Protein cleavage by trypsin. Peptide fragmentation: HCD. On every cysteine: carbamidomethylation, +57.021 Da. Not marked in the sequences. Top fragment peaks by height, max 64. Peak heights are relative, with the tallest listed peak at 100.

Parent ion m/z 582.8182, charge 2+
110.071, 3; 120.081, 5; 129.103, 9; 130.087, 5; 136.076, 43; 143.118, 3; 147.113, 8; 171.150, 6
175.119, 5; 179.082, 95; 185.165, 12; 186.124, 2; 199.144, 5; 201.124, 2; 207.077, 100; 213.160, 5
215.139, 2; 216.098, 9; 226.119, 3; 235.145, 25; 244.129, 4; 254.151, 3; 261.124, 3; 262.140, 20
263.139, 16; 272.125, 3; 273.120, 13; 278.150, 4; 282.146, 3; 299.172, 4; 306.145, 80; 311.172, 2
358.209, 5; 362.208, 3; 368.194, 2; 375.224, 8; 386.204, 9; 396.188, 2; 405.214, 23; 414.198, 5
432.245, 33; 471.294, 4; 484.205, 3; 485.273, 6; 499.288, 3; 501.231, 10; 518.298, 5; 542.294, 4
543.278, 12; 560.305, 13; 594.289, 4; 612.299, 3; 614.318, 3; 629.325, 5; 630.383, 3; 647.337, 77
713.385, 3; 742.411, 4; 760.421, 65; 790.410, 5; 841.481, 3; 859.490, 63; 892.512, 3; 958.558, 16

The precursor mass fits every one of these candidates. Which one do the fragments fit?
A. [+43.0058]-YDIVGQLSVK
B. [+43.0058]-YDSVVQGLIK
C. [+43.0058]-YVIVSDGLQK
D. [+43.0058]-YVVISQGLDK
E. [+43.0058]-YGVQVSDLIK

[+43.0058]-YVVISQGLDK, candidate D.

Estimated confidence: 0.99
Peak assignments: 129.103 = y(1)-H2O, 130.087 = y(1)-NH3, 136.076 = imm(Y), 147.113 = y(1), 171.150 = internal VV-CO, 179.082 = a(1), 185.165 = internal VI-CO, 199.144 = internal VV, 201.124 = internal IS, 207.077 = b(1), 213.160 = internal VI, 216.098 = internal SQ, 244.129 = y(2)-H2O, 262.140 = y(2), 273.120 = internal SQG, 278.150 = a(2), 299.172 = internal QGL, 306.145 = b(2), 375.224 = y(3), 386.204 = internal ISQG, 405.214 = b(3), 414.198 = internal QGLD, 432.245 = y(4), 518.298 = b(4), 542.294 = y(5)-H2O, 543.278 = y(5)-NH3, 560.305 = y(5), 629.325 = y(6)-H2O, 647.337 = y(6), 742.411 = y(7)-H2O, 760.421 = y(7), 790.410 = b(7), 841.481 = y(8)-H2O, 859.490 = y(8), 958.558 = y(9)